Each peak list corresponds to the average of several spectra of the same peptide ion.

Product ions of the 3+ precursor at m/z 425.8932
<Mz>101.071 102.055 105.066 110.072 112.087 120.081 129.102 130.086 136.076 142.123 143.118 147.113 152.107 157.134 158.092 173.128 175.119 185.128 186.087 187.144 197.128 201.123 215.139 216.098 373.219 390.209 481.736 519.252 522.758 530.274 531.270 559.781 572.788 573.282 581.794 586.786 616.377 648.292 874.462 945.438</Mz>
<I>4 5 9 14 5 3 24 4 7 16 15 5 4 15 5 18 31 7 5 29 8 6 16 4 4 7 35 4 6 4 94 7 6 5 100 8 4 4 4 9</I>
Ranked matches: {"ITVGTREESQR": "confident"}
Formula: C51H90N18O20; Bonds covered: 7 of 10; Species: Escherichia coli; Order taken from the database: G4-R6, S9-Q10
Fragment ions: 101.071 is Q immonium | 102.055 is E immonium | 112.087 is R-NH3 immonium | 158.092 is y1-NH3 | 173.128 is int TV-CO | 175.119 is y1 | 187.144 is a2 | 197.128 is b2-H2O | 201.123 is int TV | 215.139 is b2 | 216.098 is int SQ | 390.209 is y3 | 481.736 is y8 2+ | 519.252 is y4 | 522.758 is y9-NH3 2+ | 531.270 is y9 2+ | 572.788 is y10-H2O 2+ | 573.282 is y10-NH3 2+ | 581.794 is y10 2+ | 648.292 is y5 | 945.438 is y8-NH3

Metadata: Source species: Escherichia coli. Fragmentation method: HCD.